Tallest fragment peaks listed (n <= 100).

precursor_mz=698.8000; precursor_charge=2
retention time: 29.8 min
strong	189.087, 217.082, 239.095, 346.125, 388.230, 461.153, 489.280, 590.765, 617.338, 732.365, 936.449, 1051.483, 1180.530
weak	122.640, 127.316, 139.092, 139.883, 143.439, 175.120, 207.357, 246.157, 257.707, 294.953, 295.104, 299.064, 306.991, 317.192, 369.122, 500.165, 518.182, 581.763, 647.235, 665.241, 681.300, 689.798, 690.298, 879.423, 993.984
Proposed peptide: SEEDGFDGATAAAR
Match probability: 99%
Runners-up: nothing close
PTMs: none | Chemical formula: C56H85N17O25 | Monoisotopic mass: 1395.5903 Da | Protein's organism: Homo sapiens | Precursor neutral mass: 1395.585 Da | Order taken from the database: S1-E2, G8-A9
Explained peaks: y1 (175.120), a2 (189.087), b2 (217.082), y2 (246.157), y3 (317.192), b3 (346.125), y4 (388.230), b4 (461.153), y5 (489.280), b5-H2O (500.165), y12-H2O++ (581.763), y12++ (590.765), y7 (617.338), b6-H2O (647.235), b6 (665.241), prec-H2O++ (689.798), prec-NH3++ (690.298), y8 (732.365), y9 (879.423), y10 (936.449), y11 (1051.483), y12 (1180.530)

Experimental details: Sample species: Homo sapiens. The fragmentation method was HCD.